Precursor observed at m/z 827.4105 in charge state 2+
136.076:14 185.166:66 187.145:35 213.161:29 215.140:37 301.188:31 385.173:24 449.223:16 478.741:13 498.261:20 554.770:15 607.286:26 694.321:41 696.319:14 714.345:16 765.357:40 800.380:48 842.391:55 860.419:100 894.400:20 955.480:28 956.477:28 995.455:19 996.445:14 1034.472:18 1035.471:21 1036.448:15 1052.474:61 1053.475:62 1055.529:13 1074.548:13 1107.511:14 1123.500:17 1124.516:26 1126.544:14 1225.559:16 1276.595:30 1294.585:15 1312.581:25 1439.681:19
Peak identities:
y3 +PGK	301.188
y8	860.419
y10 +TI	1074.548
y12 +SD	1276.595
y13 +Y	1439.681
b2 +TL	215.140
y9-H2O	955.480
y9-NH3	956.477
y9-NH3(2+)	478.741
a2	187.145
imm(Y)	136.076
Best match: TLYSDTIPEDAFPGK
Chance of being right: 90%
Calculated mass: 1652.7934 Da
Matched intensity: 31%
Measured neutral mass: 1652.806 Da
Likely co-fragmented peptide: VIPATDLSEQISTAGTEASGTGNMK, charge 3, m/z 826.74; its peaks: b2 213.161, y6 607.286, y7 694.321, y8 765.357, y9 894.400, y10 995.455, y11 1052.474, y12 1123.500

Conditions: The protein sample was treated with trypsin for digestion. Which instrument and fragmentation? Orbitrap Fusion Lumos and HCD.